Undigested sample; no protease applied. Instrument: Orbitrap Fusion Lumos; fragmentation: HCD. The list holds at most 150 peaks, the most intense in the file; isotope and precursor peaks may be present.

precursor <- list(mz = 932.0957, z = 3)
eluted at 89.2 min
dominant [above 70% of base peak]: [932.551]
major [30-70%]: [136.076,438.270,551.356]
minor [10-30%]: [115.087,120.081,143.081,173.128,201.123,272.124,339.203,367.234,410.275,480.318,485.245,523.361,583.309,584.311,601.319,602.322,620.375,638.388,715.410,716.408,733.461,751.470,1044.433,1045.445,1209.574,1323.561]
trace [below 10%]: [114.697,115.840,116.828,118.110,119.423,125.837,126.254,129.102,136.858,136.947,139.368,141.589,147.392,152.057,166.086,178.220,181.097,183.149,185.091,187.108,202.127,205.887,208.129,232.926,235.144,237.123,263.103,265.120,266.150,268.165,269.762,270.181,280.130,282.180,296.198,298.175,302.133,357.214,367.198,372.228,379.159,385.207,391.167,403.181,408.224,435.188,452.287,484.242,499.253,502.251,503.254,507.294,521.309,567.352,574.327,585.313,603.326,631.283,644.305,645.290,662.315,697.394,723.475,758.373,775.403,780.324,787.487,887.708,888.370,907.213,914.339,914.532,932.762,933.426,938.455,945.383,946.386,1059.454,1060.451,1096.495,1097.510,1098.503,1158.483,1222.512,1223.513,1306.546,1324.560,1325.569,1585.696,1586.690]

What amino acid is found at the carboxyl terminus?
F = phenylalanine.

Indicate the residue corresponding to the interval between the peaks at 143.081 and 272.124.
Difference 129.043, in line with glutamate (E) (residue mass 129.043).

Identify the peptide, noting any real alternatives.
AAEYPSVTNYLYVTYNGQEHDVNF
ID confidence: 99%

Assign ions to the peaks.
136.076 → immonium Y
272.124 → b3
143.081 → b2
120.081 → immonium F
1323.561 → y11
115.087 → a2
1209.574 → b11
1096.495 → b10
1324.560 → y11 13C
280.130 → y2
166.086 → y1
263.103 → y2-NH3
1060.451 → y9 13C
379.159 → internal TNY
1222.512 → y10
1585.696 → y13
499.253 → internal PSVTN
1059.454 → y9
662.315 → internal PSVTNY
435.188 → b4
1223.513 → y10 13C
385.207 → internal PSVT
1325.569 → y11 13C2
631.283 → y5
1586.690 → y13 13C
Probably mixed in: APIGVISLY, 1+, precursor 932.55. Ions: b3 282.180, b4 339.203, b5 438.270, b6 551.356, b7 638.388, b8 751.470